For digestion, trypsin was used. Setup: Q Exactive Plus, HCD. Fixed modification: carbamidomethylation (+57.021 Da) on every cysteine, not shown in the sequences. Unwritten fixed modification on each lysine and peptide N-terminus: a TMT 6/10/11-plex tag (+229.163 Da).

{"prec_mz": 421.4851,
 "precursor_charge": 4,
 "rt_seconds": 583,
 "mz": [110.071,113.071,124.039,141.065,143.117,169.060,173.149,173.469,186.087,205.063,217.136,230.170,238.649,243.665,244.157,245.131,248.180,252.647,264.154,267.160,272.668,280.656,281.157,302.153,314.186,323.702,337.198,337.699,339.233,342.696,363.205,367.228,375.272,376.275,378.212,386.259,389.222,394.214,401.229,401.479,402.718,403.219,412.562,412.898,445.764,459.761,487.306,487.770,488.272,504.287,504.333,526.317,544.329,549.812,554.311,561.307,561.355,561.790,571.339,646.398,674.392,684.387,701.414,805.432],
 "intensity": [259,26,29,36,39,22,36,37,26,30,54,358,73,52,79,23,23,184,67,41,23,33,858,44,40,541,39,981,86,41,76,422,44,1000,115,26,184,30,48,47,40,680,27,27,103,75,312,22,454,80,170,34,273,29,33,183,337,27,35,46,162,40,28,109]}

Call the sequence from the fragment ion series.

The precursor is at m/z 421.4851, its charge is 4+, and its neutral mass is 1681.911 Da.

y series, C-terminal residue first, counted from water plus a proton (19.018):
y1 376.275: +357.257 = K(+229.16)
y2 504.333: +128.058 = Q
y3 561.355: +57.022 = G
Intact peptide (MH+) less the final y ion: 1121.56 = residues not identified by this step

b series | from N-terminus | start H+ (1.007):
b1 367.228: +366.221 = H with the terminal +229.16
b2 504.287: +137.059 = H
b3 561.307: +57.020 = G
b4 674.392: +113.085 = L/I
b5 805.432: +131.040 = M

The complement of y 561.355 lies 317.14 from b 805.432: tentatively M + W, order unknown

Putting the steps together: HHGLM(317.14 Da)GQK. This is not a full sequence. I and L are not distinguished.

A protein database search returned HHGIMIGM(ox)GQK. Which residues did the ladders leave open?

- IGM(ox): calculated 317.141, observed 317.14
The peptide's calculated mass is 1681.916 Da.

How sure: 99%
Fragment ions:
376.28 y1
504.33 y2
561.36 y3
367.23 b1
504.29 b2
252.65 b2^2
561.31 b3
281.16 b3^2
674.39 b4
337.70 b4^2
805.43 b5
403.22 b5^2
459.76 b6^2
488.27 b7^2
561.79 b8^2
487.31 y2-17
244.16 y2-17^2
544.33 y3-17
272.67 y3-17^2
701.41 y5-64
394.21 b5-18^2
339.23 a1
646.40 a4
186.09 int(GQ)
205.06 int(GM(ox))
217.14 int(IM-28)
245.13 int(IM)
302.15 int(GIM)
110.07 imm(H)
230.17 intact tag